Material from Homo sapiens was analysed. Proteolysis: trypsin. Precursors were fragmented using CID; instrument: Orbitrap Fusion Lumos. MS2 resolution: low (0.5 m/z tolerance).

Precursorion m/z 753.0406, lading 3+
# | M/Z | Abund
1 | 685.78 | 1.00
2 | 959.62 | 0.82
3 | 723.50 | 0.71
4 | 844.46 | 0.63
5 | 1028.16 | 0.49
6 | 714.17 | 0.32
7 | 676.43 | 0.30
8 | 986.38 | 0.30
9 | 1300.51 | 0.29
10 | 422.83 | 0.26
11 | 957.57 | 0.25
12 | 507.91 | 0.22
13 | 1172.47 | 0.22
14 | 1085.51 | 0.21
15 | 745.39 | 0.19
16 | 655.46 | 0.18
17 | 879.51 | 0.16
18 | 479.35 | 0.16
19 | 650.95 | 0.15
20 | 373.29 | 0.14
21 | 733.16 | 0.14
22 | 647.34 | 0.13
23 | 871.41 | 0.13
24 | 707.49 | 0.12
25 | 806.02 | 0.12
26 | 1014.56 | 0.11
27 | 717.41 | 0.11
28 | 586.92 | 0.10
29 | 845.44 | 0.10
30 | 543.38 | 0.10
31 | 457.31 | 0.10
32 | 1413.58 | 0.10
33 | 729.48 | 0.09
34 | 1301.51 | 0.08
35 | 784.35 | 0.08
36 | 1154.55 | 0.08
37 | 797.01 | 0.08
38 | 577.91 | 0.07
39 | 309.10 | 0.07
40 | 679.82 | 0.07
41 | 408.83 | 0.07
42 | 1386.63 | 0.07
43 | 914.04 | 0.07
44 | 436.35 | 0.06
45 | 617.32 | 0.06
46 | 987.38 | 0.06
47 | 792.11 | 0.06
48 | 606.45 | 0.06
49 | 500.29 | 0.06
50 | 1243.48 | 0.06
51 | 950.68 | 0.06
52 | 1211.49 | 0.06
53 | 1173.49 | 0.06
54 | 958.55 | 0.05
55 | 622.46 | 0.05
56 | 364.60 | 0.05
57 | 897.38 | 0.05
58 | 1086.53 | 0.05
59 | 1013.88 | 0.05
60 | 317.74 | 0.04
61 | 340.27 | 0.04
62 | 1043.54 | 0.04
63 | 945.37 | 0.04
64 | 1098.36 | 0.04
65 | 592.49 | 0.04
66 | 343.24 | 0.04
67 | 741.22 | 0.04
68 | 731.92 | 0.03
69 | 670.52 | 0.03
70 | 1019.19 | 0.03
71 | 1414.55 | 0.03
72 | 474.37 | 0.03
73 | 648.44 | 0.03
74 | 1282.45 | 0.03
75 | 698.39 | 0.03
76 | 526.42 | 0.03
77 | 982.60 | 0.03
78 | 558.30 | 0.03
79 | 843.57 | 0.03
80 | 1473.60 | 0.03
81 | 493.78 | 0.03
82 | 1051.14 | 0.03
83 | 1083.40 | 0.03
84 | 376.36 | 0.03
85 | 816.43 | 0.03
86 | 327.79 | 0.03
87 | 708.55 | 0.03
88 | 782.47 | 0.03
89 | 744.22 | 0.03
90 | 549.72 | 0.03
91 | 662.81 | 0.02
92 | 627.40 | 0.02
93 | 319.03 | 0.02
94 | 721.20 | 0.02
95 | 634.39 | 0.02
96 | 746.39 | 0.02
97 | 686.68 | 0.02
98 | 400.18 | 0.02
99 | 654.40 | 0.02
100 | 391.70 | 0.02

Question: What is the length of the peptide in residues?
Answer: The peptide has 18 residues.

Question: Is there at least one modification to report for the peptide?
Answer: Yes. Reportable: acetylation on the N-terminus, oxidation on M1, oxidation on M14 and a TMT 6/10/11-plex tag on K18.

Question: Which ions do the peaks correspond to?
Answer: {"376.36": "y(1) +K[+229.1629]", "1028.16": "y(6)", "1172.47": "y(8) +GS", "586.92": "y(8)++", "1243.48": "y(9) +A", "622.46": "y(9)++", "1300.51": "y(10) +G", "650.95": "y(10)++", "1413.58": "y(11) +L", "707.49": "y(11)++", "844.46": "b(7)", "422.83": "b(7)++", "957.57": "b(8) +L", "479.35": "b(8)++", "1014.56": "b(9) +G", "507.91": "b(9)++", "1085.51": "b(10) +A", "543.38": "b(10)++", "1154.55": "y(8)-H2O", "845.44": "b(7) 13C", "958.55": "b(8) 13C", "1086.53": "b(10) 13C", "1173.49": "y(8) 13C", "1301.51": "y(10) 13C", "1414.55": "y(11) 13C"}

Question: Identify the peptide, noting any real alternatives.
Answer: [+42.0106]-M[+15.9949]NVALQELGAGSNM[+15.9949]VEYK[+229.1629] (prob. 0.99)

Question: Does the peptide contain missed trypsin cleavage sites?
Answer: No site was missed.

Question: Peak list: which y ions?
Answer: y1, y6, y8, y9, y10 and y11.